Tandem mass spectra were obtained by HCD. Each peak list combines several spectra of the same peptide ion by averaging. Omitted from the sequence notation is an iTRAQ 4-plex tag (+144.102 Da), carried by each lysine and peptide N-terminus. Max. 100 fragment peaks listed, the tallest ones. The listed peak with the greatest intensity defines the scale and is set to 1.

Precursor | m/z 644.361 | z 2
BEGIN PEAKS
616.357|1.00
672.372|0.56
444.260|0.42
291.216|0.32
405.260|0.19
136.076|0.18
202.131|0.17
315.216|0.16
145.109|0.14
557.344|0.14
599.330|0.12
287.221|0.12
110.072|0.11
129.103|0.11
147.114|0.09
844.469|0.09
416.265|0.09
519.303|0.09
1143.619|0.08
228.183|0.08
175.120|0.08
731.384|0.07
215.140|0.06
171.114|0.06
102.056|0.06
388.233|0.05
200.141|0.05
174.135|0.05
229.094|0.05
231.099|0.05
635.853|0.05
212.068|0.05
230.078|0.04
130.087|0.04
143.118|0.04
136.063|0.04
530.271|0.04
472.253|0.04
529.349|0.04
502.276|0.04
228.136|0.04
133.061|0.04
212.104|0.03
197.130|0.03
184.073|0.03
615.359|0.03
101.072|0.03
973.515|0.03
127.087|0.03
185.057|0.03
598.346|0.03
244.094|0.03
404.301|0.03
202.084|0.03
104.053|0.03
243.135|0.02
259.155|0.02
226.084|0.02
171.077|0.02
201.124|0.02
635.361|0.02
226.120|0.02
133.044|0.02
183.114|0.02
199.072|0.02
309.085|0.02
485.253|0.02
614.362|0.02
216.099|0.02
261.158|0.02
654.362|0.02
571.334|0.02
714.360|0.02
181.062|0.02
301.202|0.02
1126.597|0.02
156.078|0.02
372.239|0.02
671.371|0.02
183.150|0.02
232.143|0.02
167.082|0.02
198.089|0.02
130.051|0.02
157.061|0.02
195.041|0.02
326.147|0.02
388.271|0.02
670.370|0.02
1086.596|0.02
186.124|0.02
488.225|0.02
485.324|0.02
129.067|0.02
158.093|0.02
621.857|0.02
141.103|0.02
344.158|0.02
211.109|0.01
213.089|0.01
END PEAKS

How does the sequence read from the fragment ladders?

A precursor at m/z 644.361 with charge 2+ means a neutral mass of 1286.707 Da.

For the y series, read from the C-terminus and start from water plus a proton (19.018):
y1 291.216: +272.198 = K(+144.10)
y2 405.260: +114.044 = N
y3 519.303: +114.043 = N
y4 616.357: +97.054 = P
y5 731.384: +115.027 = D
y6 844.469: +113.085 = L/I
y7 973.515: +129.046 = E
y8 1086.596: +113.081 = L/I
Remaining mass between the last y ion and MH+: 201.12 = G with the terminal +144.10

b series read N-terminus first; origin at a proton (1.007):
b1 202.131: +201.124 = G with the terminal +144.10
b2 315.216: +113.085 = L/I
b3 444.260: +129.044 = E
b4 557.344: +113.084 = L/I
b5 672.372: +115.028 = D

The matched peptide is GLELDPNNK, calculated mass 1286.707 Da. The ladders do not distinguish L from I.

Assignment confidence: firm, 99%
Ion assignments:
102.056,immonium E
145.109,tag ion
174.135,a1
202.131,b1
212.104,int PN
213.089,int DP
215.140,int LE-CO
229.094,int NN
243.135,int LE
287.221,a2
291.216,y1
315.216,b2
326.147,int PNN
388.233,y2-NH3
405.260,y2
416.265,a3
444.260,b3
502.276,y3-NH3
519.303,y3
529.349,a4
557.344,b4
598.346,y4-H2O
599.330,y4-NH3
616.357,y4
635.361,p-H2O²⁺
635.853,p-NH3²⁺
654.362,b5-H2O
672.372,b5
714.360,y5-NH3
731.384,y5
844.469,y6
973.515,y7
1086.596,y8